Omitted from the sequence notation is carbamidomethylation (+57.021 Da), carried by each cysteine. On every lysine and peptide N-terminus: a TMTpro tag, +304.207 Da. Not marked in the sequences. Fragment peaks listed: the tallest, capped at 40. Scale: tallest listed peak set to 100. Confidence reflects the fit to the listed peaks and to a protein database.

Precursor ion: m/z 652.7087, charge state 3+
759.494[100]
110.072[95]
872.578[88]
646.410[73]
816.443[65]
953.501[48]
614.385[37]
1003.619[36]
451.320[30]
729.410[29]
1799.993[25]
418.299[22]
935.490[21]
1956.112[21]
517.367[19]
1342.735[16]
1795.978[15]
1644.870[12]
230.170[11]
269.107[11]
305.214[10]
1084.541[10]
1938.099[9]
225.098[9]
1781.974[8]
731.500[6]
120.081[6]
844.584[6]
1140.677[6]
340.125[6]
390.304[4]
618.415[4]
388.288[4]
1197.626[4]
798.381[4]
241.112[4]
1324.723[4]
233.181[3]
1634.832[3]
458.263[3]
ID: LVELLMHSDYK
Assignment confidence: 99%
Error: -0.2 ppm; Share of listed intensity explained: 88%; Bonds covered: 10 of 10; Source protein: Importin subunit alpha (KPNA6, A0A9F3QTY0); Protein's organism: Python bivittatus; Observed mass: 1955.104 Da; Order not fixed by the main ion series: none
Matched peaks:
- 759.494: b4
- 110.072: Imm-H
- 872.578: b5
- 646.410: b3
- 816.443: y4
- 953.501: y5
- 614.385: y2
- 1003.619: b6
- 451.320: y1
- 729.410: y3
- 418.299: b1
- 935.490: y5-H2O
- 1956.112: precursor
- 517.367: b2
- 1342.735: b9
- 269.107: int MH
- 305.214: tag ion
- 1084.541: y6
- 225.098: int HS
- 731.500: a4
- 844.584: a5
- 1140.677: b7
- 340.125: int HSD
- 390.304: a1
- 618.415: a3
- 1197.626: y7
- 241.112: int MH-CO
- 1324.723: b9-H2O

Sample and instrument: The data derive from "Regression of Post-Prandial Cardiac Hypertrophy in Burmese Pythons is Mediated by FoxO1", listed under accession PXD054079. Organism of origin: Python bivittatus. Sample details: material: heart ventricle tissue; mixed: pooled feeding timepoints (TMT multiplex). The sample was digested using trypsin. These spectra were measured on Q Exactive HF-X. Multiply charged fragments may be listed at their singly charged m/z, since the data were charge-deconvoluted.